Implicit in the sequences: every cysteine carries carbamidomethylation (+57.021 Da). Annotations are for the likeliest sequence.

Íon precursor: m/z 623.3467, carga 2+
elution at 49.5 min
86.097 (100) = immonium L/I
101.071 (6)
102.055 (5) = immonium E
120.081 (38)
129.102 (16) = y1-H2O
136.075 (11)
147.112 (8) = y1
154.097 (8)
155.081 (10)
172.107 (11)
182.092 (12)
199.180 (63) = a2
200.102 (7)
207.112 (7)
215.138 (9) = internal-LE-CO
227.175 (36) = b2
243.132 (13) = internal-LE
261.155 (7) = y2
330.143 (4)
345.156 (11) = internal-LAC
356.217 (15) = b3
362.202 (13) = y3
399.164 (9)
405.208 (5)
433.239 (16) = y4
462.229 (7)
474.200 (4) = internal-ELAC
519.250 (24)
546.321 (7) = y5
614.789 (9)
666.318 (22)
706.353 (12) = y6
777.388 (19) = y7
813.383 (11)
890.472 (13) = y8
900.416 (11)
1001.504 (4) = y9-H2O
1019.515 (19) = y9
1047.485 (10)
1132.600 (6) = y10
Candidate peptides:
- ILELACIATNK (0.99)
Chemical formula: C54H96N14O17S | Precursor mass error: -0.8 ppm | Matched intensity: 64% | Cleavages seen: 10 of 10 | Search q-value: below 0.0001
Likely co-fragmented peptide: QAFSFFGGGGGSK (2+, m/z 623.80): b2 200.102, y5 405.208, y6 462.229, y7 519.250, y8 666.318, y9 813.383, y10 900.416, y11 1047.485

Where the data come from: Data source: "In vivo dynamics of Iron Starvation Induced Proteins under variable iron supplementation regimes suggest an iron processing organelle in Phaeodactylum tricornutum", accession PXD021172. The biological material was derived from Phaeodactylum tricornutum. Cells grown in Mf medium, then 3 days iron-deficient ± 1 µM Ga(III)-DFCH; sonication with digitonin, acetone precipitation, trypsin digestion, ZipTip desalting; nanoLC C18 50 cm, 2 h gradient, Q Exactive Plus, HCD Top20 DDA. Sample details: material: cells. The digesting enzyme was trypsin. The measurements were made on Q Exactive Plus.